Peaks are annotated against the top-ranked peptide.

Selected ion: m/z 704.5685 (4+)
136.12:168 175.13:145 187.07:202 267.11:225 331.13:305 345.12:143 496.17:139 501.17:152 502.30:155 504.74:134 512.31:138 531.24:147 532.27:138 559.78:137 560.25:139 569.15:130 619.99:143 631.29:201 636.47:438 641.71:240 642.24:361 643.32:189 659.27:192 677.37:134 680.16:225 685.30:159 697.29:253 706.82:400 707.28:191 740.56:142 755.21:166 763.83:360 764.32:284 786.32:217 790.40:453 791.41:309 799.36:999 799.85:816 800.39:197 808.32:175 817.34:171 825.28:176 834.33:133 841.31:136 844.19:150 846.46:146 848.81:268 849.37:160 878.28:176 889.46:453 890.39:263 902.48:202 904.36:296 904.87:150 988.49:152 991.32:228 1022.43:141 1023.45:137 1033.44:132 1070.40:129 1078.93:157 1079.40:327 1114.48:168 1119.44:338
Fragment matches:
mz,ion
175.13,y1
331.13,y2
825.28,y6
763.83,y12^2+
799.36,y13^2+
848.81,y14^2+
1079.40,y18^2+
841.31,y22^3+
659.27,b6
991.32,b9
496.17,b9^2+
1119.44,b10
808.32,y6-NH3
1022.43,y8-NH3
790.40,y13-H2O^2+
636.47,b12-H2O^2+
267.11,a2
631.29,a6
560.25,b5 or b10^2+
136.12,imm(Y)
Match: FFGAHVC(cam)GDQVADEGWTIYSEDRR - 0.99
Molecular formula: C123H175N35O40S
Precursor mass error: -0.3 ppm
Bond coverage: 9 of 23
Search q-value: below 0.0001
Protein match: Flavin reductase-like, FMN-binding (Tery_0770, Q117X8)
Protein positions: 176-199
Protein's organism: Trichodesmium erythraeum
Observed mass: 2814.245 Da

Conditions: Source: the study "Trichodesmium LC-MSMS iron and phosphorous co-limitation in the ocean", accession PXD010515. The sample was obtained from Trichodesmium erythraeum IMS101. Conditions of this sample: strain: IMS101. Protease used: trypsin. The spectra were recorded on Orbitrap Fusion. Fragment masses are of low resolution, good to about 0.5 m/z.